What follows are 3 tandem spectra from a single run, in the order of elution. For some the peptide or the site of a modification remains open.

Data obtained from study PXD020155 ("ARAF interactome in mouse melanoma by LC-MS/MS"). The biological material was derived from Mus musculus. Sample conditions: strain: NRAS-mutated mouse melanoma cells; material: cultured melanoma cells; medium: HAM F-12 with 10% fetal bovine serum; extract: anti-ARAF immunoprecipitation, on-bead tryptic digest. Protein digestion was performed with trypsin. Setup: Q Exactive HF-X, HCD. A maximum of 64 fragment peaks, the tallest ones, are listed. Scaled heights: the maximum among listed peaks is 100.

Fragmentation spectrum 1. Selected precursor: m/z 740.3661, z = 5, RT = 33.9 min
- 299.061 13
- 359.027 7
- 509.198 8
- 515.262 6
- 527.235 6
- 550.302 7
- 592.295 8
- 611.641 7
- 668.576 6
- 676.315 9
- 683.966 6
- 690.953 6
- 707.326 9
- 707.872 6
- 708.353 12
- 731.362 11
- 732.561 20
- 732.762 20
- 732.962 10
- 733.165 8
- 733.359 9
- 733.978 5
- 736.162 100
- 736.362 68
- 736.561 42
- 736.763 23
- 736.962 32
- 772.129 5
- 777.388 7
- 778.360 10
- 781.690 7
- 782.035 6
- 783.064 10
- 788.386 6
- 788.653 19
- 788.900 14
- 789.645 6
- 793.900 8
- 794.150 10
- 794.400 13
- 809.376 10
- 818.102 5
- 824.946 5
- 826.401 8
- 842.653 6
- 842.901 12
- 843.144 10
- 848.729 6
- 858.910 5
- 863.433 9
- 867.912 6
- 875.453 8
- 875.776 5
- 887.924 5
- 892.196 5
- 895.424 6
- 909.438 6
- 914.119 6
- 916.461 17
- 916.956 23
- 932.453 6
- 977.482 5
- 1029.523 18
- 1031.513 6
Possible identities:
1. EDGN[-17.0265]KPGKEDGNKPGKEDGNGVHVVKPGDTVNDIAK, probability 25%
2. EDGNKPGKEDGN[-17.0265]KPGKEDGNGVHVVKPGDTVNDIAK, probability 5%
3. EDGNKPGKEDGNKPGKEDGN[-17.0265]GVHVVKPGDTVNDIAK, probability 5%
Localization is not certain.
Fragment annotation (top candidate):
509.198  b5-H2O+
515.262  y10++
527.235  b10++
550.302  y16+++
683.966  b20+++
736.763  precursor-H2O^5
736.962  precursor-NH3^5
781.690  b23+++
809.376  b8+
824.946  y16++
875.453  y8+
932.453  y9+
1029.523  y10+

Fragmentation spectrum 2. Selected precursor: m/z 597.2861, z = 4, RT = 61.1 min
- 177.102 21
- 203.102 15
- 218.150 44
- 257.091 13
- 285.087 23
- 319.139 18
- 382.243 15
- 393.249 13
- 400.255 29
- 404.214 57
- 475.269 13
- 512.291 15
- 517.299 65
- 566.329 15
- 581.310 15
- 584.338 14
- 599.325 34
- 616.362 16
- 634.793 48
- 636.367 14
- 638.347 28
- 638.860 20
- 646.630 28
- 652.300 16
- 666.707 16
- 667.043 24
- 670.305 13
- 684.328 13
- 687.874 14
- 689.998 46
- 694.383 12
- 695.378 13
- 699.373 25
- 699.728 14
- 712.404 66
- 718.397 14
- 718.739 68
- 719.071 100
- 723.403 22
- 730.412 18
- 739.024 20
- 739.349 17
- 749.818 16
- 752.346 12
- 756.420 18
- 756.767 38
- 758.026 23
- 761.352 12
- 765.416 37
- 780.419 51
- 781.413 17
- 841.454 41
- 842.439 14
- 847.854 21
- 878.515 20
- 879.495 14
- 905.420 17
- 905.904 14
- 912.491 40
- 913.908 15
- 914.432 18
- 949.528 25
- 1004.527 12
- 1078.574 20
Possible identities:
1. NGFIQSLKDDPSQSTNVLGEAK with a calcium ion in place of two protons (+37.947 Da) (unlocalised), probability 90%
Taxon: Staphylococcus aureus
Fragment annotation:
218.150  y2+
319.139  b3+
404.214  y4+
517.299  y5+
616.362  y6+
652.300  y18+++
689.998  y19+++
712.404  y7-H2O+
730.412  y7+
739.024  y20+++
749.818  y14++
758.026  y21+++
905.420  y17-NH3++
913.908  y17++

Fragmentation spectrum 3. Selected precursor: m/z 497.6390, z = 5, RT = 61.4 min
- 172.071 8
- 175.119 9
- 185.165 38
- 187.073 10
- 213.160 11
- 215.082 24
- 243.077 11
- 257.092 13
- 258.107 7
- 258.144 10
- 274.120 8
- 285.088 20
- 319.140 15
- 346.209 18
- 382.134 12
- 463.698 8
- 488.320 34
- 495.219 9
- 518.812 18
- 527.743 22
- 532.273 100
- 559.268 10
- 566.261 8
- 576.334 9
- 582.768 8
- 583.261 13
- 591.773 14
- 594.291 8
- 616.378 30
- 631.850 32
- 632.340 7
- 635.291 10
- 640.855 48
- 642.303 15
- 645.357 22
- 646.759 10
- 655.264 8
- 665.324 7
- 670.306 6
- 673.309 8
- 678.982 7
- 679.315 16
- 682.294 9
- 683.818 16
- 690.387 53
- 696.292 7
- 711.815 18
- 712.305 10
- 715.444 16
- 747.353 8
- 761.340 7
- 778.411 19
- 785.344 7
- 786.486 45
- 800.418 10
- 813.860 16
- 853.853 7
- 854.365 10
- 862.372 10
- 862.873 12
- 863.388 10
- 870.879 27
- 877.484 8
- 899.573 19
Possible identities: no confident match